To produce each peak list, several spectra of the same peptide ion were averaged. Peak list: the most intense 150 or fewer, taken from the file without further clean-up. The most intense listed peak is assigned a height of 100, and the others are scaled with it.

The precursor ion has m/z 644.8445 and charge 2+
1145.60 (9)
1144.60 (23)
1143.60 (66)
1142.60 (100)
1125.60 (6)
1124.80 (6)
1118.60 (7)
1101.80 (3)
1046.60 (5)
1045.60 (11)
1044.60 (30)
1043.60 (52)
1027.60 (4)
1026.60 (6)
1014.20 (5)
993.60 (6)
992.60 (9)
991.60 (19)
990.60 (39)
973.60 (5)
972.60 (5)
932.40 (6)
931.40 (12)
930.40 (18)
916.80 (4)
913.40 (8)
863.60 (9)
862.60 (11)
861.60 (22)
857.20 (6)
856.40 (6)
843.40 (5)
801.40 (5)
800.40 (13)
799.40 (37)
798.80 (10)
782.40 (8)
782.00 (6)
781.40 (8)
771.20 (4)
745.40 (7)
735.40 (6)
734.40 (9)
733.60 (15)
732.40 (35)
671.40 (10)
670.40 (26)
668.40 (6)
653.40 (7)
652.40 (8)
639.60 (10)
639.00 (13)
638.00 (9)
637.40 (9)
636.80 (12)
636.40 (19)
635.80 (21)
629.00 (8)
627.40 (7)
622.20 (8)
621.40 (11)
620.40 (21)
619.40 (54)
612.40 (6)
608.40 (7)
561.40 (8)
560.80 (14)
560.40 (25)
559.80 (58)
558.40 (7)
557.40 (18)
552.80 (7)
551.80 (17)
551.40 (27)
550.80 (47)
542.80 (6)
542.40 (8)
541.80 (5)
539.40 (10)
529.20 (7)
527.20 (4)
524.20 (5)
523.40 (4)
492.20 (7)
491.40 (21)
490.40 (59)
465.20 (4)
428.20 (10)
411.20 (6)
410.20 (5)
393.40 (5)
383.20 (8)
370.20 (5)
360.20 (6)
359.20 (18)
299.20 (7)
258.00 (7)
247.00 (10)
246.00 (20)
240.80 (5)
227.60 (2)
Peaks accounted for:
m/z 359.20: y_3+ +LVK
m/z 490.40: y_4+ +M
m/z 619.40: y_5+ +E
m/z 732.40: y_6+ +I
m/z 861.60: y_7+ +E
m/z 990.60: y_8+ +E
m/z 1118.60: y_9+ +Q
m/z 559.80: y_9++
m/z 299.20: b_3+ +GLQ
m/z 428.20: b_4+ +E
m/z 557.40: b_5+ +E
m/z 670.40: b_6+ +I
m/z 799.40: b_7+ +E
m/z 930.40: b_8+ +M
m/z 1043.60: b_9+ +L
m/z 1142.60: b_10+ +V
m/z 972.60: y_8-H2O+
m/z 410.20: b_4-H2O+
m/z 411.20: b_4-NH3+
m/z 652.40: b_6-H2O+
m/z 781.40: b_7-H2O+
m/z 913.40: b_8-NH3+
m/z 1026.60: b_9-NH3+
m/z 635.80: precursor-H2O++
m/z 360.20: y_3+ iso1
m/z 491.40: y_4+ iso1
m/z 558.40: b_5+ iso1
m/z 620.40: y_5+ iso1
m/z 671.40: b_6+ iso1
m/z 733.60: y_6+ iso1
m/z 800.40: b_7+ iso1
m/z 862.60: y_7+ iso1
m/z 931.40: b_8+ iso1
m/z 991.60: y_8+ iso1
m/z 1027.60: b_9-NH3+ iso1
m/z 1044.60: b_9+ iso1
m/z 1143.60: b_10+ iso1
Possible peptides:
- GLQEEIEMLVK	99%
Modified residues: none; Intensity explained: 60%; Order taken from the database: G1-L2

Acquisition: The specimen is from Danio rerio. Fragment ions were generated by CID. Fragments were measured at unit resolution, so match them within 0.5 m/z.